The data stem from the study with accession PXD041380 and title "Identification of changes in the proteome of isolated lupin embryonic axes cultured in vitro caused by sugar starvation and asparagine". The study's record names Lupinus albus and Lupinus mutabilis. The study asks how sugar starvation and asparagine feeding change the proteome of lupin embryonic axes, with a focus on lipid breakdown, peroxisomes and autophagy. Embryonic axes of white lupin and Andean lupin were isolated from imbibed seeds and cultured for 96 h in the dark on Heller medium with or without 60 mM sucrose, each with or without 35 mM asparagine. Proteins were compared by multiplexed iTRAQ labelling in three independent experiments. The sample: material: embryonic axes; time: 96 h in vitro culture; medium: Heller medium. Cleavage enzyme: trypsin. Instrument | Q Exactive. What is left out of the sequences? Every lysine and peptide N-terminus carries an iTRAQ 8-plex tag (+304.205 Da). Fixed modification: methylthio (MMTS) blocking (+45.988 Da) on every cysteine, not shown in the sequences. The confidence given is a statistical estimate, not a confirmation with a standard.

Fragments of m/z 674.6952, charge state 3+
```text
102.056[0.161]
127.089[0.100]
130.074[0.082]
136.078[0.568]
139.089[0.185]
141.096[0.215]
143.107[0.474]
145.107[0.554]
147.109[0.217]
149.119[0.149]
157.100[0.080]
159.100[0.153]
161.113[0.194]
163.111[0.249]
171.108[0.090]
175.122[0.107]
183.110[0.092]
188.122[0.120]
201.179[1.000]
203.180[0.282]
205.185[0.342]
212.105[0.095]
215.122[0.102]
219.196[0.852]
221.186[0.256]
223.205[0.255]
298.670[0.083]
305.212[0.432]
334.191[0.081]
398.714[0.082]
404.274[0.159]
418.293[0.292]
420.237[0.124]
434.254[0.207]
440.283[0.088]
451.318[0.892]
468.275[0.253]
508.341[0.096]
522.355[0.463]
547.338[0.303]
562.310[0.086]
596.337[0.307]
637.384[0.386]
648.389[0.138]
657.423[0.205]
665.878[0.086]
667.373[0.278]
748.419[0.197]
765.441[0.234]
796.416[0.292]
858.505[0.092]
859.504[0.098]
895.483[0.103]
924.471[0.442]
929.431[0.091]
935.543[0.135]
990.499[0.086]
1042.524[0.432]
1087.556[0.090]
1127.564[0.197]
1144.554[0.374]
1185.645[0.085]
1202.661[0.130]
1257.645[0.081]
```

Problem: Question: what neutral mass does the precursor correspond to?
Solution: M = (m/z − 1.00728) × 3 = 2021.064 Da.

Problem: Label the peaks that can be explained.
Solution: y1 +K (451.318), y2 +A (522.355), y3 +D (637.384), y4 +Q (765.441), y6 +GL (935.543), b1 +Y (468.275), b2 +Q (596.337), b3 +A (667.373), b4 +E (796.416), b5 +Q (924.471), b7 +YG (1144.554), b8 +L (1257.645), y4-17 (748.419), a1 (440.283), imm E (102.056), imm Y (136.078), intact tag (305.212)

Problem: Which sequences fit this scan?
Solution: YQAEQYGLQDAK, probability 99%

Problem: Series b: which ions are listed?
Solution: b1, b2, b3, b4, b5, b7 and b8.

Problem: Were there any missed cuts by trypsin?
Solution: No.